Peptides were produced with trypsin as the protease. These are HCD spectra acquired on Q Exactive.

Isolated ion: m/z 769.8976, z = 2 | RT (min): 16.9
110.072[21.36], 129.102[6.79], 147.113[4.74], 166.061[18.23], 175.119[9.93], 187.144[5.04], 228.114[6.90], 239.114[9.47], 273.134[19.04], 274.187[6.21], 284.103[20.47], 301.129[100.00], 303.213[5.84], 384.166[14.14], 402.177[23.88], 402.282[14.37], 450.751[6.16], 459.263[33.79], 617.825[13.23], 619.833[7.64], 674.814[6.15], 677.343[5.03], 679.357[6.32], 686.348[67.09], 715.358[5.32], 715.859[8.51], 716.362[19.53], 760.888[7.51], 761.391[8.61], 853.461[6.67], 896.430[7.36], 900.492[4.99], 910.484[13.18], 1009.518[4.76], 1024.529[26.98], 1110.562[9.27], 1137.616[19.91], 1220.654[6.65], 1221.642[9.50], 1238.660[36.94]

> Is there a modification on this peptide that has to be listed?
No, there is none to report.

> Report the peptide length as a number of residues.
Peptide length = 13 residues.

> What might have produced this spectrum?
YHTINGHNAEVRK
P(correct): 99%

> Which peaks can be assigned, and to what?
Imm-H (110.072), y1-H2O (129.102), y1 (147.113), HT internal (239.114), a2 (273.134), b2 (301.129), y2 (303.213), b3-H2O (384.166), b3 (402.177), y3 (402.282), y11++ (619.833), y12-H2O++ (679.357), precursor-H2O++ (760.888), precursor-H2O++ M+1 (761.391), y7 (853.461), y8 (910.484), y9 (1024.529), y10 (1137.616), y11-H2O (1220.654), y11-NH3 (1221.642), y11 (1238.660)

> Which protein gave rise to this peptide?
Heterogeneous nuclear ribonucleoproteins A2/B1 (HNRNPA2B1, P22626), residues 174 to 186.

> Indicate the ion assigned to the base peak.
m/z 301.129 is due to b2, that is, the first 2 residues (YH), charge 1+.

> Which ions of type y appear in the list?
y1, y2, y3, y7, y8, y9, y10 and y11.